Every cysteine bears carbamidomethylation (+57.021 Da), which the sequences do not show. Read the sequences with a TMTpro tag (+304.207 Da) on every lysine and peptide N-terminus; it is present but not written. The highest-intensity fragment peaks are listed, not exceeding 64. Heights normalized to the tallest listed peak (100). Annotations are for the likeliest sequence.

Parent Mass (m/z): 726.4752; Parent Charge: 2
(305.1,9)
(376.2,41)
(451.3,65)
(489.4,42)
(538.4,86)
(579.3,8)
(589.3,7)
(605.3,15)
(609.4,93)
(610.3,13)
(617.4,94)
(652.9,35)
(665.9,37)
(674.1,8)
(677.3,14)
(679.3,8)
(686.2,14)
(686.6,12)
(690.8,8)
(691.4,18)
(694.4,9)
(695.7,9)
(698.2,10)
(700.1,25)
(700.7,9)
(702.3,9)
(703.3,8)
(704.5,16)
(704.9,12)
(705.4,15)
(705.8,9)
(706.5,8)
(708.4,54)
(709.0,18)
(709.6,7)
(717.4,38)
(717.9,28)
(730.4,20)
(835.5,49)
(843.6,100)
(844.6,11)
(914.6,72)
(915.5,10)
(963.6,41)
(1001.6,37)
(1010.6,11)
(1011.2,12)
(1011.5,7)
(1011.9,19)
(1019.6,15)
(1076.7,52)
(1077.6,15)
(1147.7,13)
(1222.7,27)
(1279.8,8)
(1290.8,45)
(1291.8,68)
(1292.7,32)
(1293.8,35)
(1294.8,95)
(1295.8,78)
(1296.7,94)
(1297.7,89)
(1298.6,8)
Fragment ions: 451.3 y1 +K, 538.4 y2 +S, 609.4 y3 +A, 835.5 y5 +LL, 963.6 y6 +Q, 1076.7 y7 +L, 376.2 b1 +A, 489.4 b2 +L, 617.4 b3 +Q, 730.4 b4 +L, 843.6 b5 +L, 914.6 b6 +A, 1001.6 b7 +S, 704.5 y4-18, 589.3 a3, 717.4 precursor-18^2+, 610.3 y3 iso1, 844.6 b5 iso1, 915.5 b6 iso1, 1077.6 y7 iso1
Sequence: ALQLLASK
Certainty: secure
Could also be: none found
Modified residues: only the fixed ones
Molecular formula: C54[13C]14H120N12[15N]4O17
Precursor error: -0.7 ppm
Explained intensity: 46%
Cleavages seen: 7 of 7
Residues whose order the peaks leave open: none

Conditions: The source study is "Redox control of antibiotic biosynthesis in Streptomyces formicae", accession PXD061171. organism=Streptomyces formicae. Experimental condition: material: whole-cell biomass; medium: SFM agar; time: 5 days growth. The enzyme used for digestion was trypsin. Which instrument and fragmentation? Orbitrap Eclipse and CID. MS2 resolution: low (0.5 m/z tolerance).